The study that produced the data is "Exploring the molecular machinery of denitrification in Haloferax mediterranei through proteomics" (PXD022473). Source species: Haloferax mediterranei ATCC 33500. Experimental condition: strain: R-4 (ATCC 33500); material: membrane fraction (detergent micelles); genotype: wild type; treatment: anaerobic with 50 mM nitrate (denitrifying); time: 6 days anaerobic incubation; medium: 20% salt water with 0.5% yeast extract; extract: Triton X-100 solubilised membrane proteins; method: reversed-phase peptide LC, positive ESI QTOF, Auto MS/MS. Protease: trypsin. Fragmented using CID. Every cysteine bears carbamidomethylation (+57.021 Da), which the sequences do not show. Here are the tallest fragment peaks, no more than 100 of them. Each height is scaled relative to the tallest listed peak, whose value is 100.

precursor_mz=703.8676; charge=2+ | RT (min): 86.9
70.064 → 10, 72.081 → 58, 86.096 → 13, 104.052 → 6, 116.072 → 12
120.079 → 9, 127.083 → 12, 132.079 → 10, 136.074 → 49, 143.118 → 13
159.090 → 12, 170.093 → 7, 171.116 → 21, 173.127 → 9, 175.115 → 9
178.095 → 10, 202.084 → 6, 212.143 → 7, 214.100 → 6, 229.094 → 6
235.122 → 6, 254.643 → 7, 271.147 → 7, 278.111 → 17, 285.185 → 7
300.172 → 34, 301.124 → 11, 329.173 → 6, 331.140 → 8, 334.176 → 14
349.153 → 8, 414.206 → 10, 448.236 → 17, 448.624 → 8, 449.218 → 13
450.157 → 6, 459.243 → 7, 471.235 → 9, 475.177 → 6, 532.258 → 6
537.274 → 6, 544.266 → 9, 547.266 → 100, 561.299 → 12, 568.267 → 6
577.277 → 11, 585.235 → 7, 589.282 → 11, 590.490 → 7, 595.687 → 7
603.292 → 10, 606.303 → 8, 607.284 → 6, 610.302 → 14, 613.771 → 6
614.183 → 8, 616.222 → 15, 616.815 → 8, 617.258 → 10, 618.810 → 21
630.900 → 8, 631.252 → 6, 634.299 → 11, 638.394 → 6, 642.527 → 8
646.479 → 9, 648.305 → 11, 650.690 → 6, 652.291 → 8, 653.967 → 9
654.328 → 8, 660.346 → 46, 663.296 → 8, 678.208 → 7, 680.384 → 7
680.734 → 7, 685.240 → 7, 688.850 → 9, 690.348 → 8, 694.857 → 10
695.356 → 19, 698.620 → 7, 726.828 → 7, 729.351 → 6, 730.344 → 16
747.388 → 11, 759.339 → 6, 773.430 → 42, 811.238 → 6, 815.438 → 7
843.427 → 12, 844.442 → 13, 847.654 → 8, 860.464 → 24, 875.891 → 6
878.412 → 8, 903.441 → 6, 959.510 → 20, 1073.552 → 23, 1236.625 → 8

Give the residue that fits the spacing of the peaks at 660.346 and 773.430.
A residue mass of 113.084, that of leucine or isoleucine (L/I), matches the observed gap of 113.084.

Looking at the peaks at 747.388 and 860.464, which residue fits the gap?
Between the peaks lies a gap of 113.076, matching leucine or isoleucine (L/I), for which the residue mass is 113.084.

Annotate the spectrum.
547.266 y5; 660.346 y6 +L; 773.430 y7 +L; 959.510 y8 +W; 1073.552 y9 +N; 537.274 y9++; 1236.625 y10 +Y; 618.810 y10++; 654.328 y11++ +A; 334.176 b3 +VAY; 634.299 b5 +NW; 747.388 b6 +L; 860.464 b7 +L; 610.302 y10-NH3++; 730.344 b6-NH3; 843.427 b7-NH3; 143.118 a2; 606.303 a5; 694.857 parent-H2O++; 695.356 parent-NH3++; 278.111 internal YN; 577.277 internal YNWL; 70.064 Imm-P; 72.081 Imm-V; 86.096 Imm-L/I; 104.052 Imm-M; 136.074 Imm-Y; 159.090 Imm-W

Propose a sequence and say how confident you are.
VAYNWLLPMGSR [99%]

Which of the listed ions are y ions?
y5, y6, y7, y8, y9, y10 and y11.

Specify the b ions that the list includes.
b3, b5, b6 and b7.